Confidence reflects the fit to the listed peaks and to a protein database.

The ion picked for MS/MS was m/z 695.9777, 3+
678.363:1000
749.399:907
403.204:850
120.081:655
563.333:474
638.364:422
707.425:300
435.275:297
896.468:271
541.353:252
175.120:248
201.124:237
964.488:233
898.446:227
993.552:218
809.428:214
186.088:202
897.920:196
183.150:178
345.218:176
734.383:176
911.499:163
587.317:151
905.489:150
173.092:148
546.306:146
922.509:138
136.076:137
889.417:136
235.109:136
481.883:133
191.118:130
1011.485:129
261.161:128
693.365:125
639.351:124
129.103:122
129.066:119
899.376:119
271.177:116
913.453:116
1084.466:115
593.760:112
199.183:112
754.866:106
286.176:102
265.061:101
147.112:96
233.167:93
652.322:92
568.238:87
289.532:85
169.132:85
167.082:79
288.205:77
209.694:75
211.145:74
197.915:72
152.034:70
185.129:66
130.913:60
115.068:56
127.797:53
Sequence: [Acetyl]-GQNDLM[Oxidation]GTAEDFADQFLR (prob. 0.90)
Calculated monoisotopic mass: 2084.9109 Da; Mass error: +0.2 ppm; Organism: Homo sapiens; Order not shown by the fragments: G1-D11
Peaks accounted for: {"175.120": "y1", "288.205": "y2", "435.275": "y3", "563.333": "y4", "678.363": "y5", "749.399": "y6", "896.468": "y7", "271.177": "y2-NH3", "546.306": "y4-NH3", "120.081": "immonium F"}

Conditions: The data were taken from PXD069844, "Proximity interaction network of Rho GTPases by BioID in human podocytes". The origin of the sample is Homo sapiens. Proteins were subjected to digestion with trypsin. These spectra were measured on Orbitrap Fusion.